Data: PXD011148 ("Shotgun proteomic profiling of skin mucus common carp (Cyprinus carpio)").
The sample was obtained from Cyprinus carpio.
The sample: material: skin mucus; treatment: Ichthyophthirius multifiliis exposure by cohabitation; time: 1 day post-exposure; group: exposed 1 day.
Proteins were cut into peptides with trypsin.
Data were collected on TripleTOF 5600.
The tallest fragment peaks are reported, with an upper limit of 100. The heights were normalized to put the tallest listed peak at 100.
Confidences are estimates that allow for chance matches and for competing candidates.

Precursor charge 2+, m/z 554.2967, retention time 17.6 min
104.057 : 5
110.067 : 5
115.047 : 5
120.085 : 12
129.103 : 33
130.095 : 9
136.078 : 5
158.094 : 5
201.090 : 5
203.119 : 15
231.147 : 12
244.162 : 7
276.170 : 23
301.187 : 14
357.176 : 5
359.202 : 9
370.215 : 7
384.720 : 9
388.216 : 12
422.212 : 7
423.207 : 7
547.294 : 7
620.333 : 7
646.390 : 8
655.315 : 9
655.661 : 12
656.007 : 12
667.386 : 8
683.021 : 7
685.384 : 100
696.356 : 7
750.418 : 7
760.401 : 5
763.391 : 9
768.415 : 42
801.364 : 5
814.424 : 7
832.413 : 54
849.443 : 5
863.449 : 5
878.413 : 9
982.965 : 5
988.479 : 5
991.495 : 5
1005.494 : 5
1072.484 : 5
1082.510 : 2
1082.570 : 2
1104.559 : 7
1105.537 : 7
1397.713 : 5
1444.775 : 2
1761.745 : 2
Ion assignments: 129.103 (y1-H2O); 244.162 (y2); 276.170 (b2); 301.187 (y3); 370.215 (y4-H2O); 388.216 (y4); 423.207 (b3); 667.386 (y7-H2O); 685.384 (y7); 814.424 (y8-H2O); 832.413 (y8)
Proposed sequence: FKM[Oxidation]PSISGPK - 50%; alternatively FKM[Oxidation]PSLSGPK - 50%
Leucine and isoleucine cannot be told apart here.
Neutral mass: 1106.579 Da